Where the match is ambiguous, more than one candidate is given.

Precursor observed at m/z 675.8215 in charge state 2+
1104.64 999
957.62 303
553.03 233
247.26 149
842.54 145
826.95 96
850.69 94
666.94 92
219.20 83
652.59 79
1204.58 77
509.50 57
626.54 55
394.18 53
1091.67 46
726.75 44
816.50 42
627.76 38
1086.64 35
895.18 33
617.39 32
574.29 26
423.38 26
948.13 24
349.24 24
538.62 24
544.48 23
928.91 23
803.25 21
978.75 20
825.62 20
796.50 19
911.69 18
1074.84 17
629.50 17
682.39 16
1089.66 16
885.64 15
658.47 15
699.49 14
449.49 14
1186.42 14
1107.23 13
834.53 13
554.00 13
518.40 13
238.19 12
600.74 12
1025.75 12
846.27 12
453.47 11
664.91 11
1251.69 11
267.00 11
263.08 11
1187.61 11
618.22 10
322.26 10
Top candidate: VFFDW(+3.99)NDYLK
ID confidence: highly likely, 90%
Competing matches: none
PTMs: oxidation to kynurenine on W5 | Elemental formula: C66H87N13O18 | Precursor mass error: -0.6 ppm | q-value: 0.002 | Protein: Serine--glyoxylate aminotransferase (AGT1, Q56YA5) | Organism: Arabidopsis thaliana | Neutral mass: 1349.628 Da | Order taken from the database: none
Identified fragments:
  219.20 a2+
  247.26 b2+
  394.18 b3+
  423.38 y3+
  509.50 b4+
  538.62 y4+
  553.03 y8++
  617.39 y9-H2O++
  626.54 y9++
  652.59 y5+
  666.94 p-H2O++
  825.62 y6-NH3+
  842.54 y6+
  957.62 y7+
  1086.64 y8-H2O+
  1091.67 b8+
  1104.64 y8+
  1204.58 b9+

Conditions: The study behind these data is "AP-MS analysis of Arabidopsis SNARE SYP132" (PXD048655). The sample comes from Arabidopsis thaliana. Sample conditions: material: plasma membrane fraction, GFP-trap co-immunoprecipitate. Cleavage enzyme: trypsin. Instrument: LTQ Orbitrap Elite, CID. Expect fragment mass errors of up to 0.5 m/z.